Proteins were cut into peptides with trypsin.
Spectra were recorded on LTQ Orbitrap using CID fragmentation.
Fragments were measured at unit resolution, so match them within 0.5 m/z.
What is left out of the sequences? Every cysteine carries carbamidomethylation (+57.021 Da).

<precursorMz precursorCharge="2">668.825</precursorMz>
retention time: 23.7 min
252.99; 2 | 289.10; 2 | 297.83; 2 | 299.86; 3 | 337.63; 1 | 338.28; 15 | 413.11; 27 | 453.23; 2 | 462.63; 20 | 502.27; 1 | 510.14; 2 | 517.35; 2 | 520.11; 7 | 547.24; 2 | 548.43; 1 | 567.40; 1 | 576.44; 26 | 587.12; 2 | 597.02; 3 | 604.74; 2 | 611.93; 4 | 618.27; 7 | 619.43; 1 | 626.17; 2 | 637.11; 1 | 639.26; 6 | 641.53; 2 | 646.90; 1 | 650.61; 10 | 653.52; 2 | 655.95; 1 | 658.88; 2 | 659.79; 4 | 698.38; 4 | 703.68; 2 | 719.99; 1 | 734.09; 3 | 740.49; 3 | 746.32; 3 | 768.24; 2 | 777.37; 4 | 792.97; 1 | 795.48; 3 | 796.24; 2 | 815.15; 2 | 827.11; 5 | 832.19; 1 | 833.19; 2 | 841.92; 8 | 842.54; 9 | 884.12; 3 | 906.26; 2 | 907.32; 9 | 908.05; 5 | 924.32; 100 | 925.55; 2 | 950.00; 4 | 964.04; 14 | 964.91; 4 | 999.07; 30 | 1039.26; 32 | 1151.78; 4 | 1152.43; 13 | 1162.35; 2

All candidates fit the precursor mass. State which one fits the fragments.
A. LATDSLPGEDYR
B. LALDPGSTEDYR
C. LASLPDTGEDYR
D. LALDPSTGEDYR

The peptide is LALDPSTGEDYR (D). Matched b and y fragment ions: 10 for A, 17 for B, 12 for C and 20 for D.

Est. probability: 99%
Assigned peaks: {"924.32": "y8", "1039.26": "y9", "999.07": "b10", "413.11": "b4", "576.44": "y10(2+)", "462.63": "y8(2+)", "338.28": "y2", "1152.43": "y10", "907.32": "y8-NH3", "520.11": "y9(2+)", "639.26": "y5", "827.11": "y7", "659.79": "p-H2O(2+)", "698.38": "b7", "1162.35": "b11", "906.26": "y8-H2O"}